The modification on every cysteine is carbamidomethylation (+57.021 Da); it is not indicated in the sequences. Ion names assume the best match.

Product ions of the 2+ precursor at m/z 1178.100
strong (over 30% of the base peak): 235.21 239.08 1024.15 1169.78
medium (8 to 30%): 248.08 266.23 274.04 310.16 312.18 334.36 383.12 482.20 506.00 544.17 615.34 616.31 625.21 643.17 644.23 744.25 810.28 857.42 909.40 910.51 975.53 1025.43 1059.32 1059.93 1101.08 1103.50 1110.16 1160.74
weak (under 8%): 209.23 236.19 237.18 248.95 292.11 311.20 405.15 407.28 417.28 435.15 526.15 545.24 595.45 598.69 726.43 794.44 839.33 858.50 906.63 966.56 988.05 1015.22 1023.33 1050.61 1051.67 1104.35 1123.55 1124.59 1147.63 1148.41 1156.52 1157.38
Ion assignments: 312.18 y2, 383.12 y3, 482.20 y4, 595.45 y5, 810.28 y7, 909.40 y8, 1123.55 y10, 906.63 y16(2+), 1059.32 y19(2+), 239.08 b2, 310.16 b3, 407.28 b4, 544.17 b5, 643.17 b6, 744.25 b7, 857.42 b8, 1103.50 b10, 292.11 b3-H2O, 526.15 b5-H2O, 625.21 b6-H2O, 726.43 b7-H2O, 839.33 b8-H2O, 615.34 a6, 545.24 b5 M+1, 644.23 b6 M+1, 858.50 b8 M+1, 910.51 y8 M+1, 1104.35 b10 M+1, 1124.59 y10 M+1
Sequence: HTAPHVTLMDEVDVTNLVAHR
Match confidence: very strong
Formula: C101H163N31O32S
Calculated mass: 2354.1801 Da
Cleavages seen: 15 of 20
Order taken from the database: H1-T2, M9-D10, V12-D13, T15-N16, H20-R21

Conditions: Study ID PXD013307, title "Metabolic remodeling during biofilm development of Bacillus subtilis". organism=Bacillus subtilis subsp. subtilis NCIB 3610 = ATCC 6051 = DSM 10. Sample conditions: strain: NCIB 3610; material: pellicle biofilm cells; time: 32 h. Digestion protease: trypsin. Fragmentation by HCD. Low-resolution MS/MS; allow 0.5 m/z on fragment masses.